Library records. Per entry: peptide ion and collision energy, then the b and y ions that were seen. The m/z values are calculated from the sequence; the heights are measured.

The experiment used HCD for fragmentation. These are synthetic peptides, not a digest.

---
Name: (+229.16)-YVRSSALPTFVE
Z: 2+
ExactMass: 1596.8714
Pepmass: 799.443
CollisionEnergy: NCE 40
Mz: [148.060, 247.129, 393.234, 447.256, 492.302, 503.798, 552.324, 592.298, 602.848, 648.403, 676.382, 725.916, 735.435, 822.467, 893.504, 1006.588, 1204.689, 1351.757]
intensity: [33, 28, 12, 40, 14, 80, 69, 7, 100, 7, 36, 10, 7, 13, 41, 52, 18, 6]
ion: ["y1", "y2", "b1", "b6^2", "b2", "b7^2", "b8^2", "y5", "b9^2", "b3", "b10^2", "b11^2", "b4", "b5", "b6", "b7", "b9", "b10"]

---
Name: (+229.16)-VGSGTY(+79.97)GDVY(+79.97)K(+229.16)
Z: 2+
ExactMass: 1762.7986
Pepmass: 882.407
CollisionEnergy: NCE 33
Mz: [329.239, 376.276, 386.260, 473.292, 530.314, 619.305, 631.361, 718.374, 874.391, 890.422, 931.412, 1046.439, 1133.452, 1145.508, 1291.521, 1378.553, 1388.537, 1435.574]
intensity: [100, 83, 50, 43, 24, 36, 17, 79, 21, 38, 9, 70, 12, 8, 24, 8, 12, 23]
ion: ["b1", "y1", "b2", "b3", "b4", "y2", "b5", "y3", "b6", "y5", "b7", "b8", "y6", "b9", "y8", "y9", "b10", "y10"]

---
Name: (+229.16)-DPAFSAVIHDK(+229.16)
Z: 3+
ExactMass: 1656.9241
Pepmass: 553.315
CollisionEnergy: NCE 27
Mz: [314.684, 345.197, 371.226, 376.276, 420.761, 456.279, 491.303, 499.795, 513.287, 573.329, 584.322, 628.362, 641.835, 657.374, 660.355, 741.446, 747.387, 818.425, 840.514, 917.493, 1030.577]
intensity: [90, 12, 39, 30, 10, 5, 63, 3, 7, 2, 23, 100, 11, 13, 9, 24, 8, 44, 3, 47, 19]
ion: ["y3^2", "b1", "y4^2", "y1", "y5^2", "y6^2", "y2", "y7^2", "b3", "y8^2", "b9^2", "y3", "b10^2", "y10^2", "b4", "y4", "b5", "b6", "y5", "b7", "b8"]

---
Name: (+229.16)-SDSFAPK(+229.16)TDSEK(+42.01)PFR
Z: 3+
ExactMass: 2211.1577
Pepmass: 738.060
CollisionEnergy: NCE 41
Mz: [175.119, 317.202, 322.187, 403.214, 419.240, 432.229, 519.261, 589.346, 596.342, 646.866, 666.330, 689.880, 704.380, 718.388, 737.367, 738.406, 747.896, 773.925, 805.420, 812.417, 834.419, 847.459, 890.975, 897.470, 920.447, 948.489, 1019.530, 1021.495, 1378.753, 1475.806, 1546.843, 1623.827]
intensity: [73, 22, 3, 9, 45, 100, 55, 66, 13, 4, 65, 4, 43, 6, 63, 72, 7, 10, 99, 22, 2, 3, 12, 6, 9, 2, 5, 17, 3, 9, 2, 4]
ion: ["y1", "b1", "y2", "y6^2", "y3", "b2", "b3", "y4", "b7^2", "b8^2", "b4", "y9^2", "b9^2", "y5", "b5", "y10^2", "b10^2", "y11^2", "y6", "b11^2", "b6", "y12^2", "y13^2", "b12^2", "y7", "y14^2", "b14^2", "y8", "y9", "y10", "y11", "b11"]

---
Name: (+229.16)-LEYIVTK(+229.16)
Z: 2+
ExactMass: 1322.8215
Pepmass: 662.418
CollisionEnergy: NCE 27
Mz: [343.254, 376.276, 472.297, 477.323, 576.392, 635.360, 689.476, 748.444, 847.513, 852.539, 948.560, 981.582]
intensity: [77, 39, 100, 64, 81, 49, 58, 69, 43, 70, 17, 66]
ion: ["b1", "y1", "b2", "y2", "y3", "b3", "y4", "b4", "b5", "y5", "b6", "y6"]

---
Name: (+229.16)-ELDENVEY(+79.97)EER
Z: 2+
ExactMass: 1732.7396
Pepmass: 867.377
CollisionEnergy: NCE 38
Mz: [175.119, 304.162, 359.213, 433.204, 472.297, 587.324, 676.234, 716.366, 805.276, 830.409, 904.345, 929.478, 1018.388, 1058.520, 1147.430, 1262.457, 1301.550, 1375.541, 1430.593, 1559.635]
intensity: [97, 70, 83, 8, 28, 100, 33, 32, 9, 75, 17, 36, 21, 43, 28, 15, 9, 19, 8, 16]
ion: ["y1", "y2", "b1", "y3", "b2", "b3", "y4", "b4", "y5", "b5", "y6", "b6", "y7", "b7", "y8", "y9", "b8", "y10", "b9", "b10"]

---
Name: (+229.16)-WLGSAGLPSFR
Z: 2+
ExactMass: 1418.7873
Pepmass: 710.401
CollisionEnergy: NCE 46
Mz: [175.119, 322.187, 409.219, 416.250, 446.238, 506.272, 529.334, 586.355, 619.356, 673.387, 676.378, 744.424, 747.415, 801.446, 834.447, 891.468, 914.530, 1004.552]
intensity: [100, 18, 5, 85, 19, 40, 29, 29, 6, 48, 7, 32, 6, 82, 4, 19, 9, 19]
ion: ["y1", "y2", "y3", "b1", "y9^2", "y4", "b2", "b3", "y5", "b4", "y6", "b5", "y7", "b6", "y8", "y9", "b7", "y10"]

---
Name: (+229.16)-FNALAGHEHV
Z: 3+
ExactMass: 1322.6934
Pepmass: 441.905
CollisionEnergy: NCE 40
Mz: [118.086, 255.145, 261.127, 289.638, 377.239, 384.188, 491.282, 521.247, 562.319, 578.268, 649.305, 675.403, 746.440, 803.461]
intensity: [2, 31, 3, 3, 31, 6, 100, 3, 56, 4, 6, 6, 2, 3]
ion: ["y1", "y2", "y4^2", "y5^2", "b1", "y3", "b2", "y4", "b3", "y5", "y6", "b4", "b5", "b6"]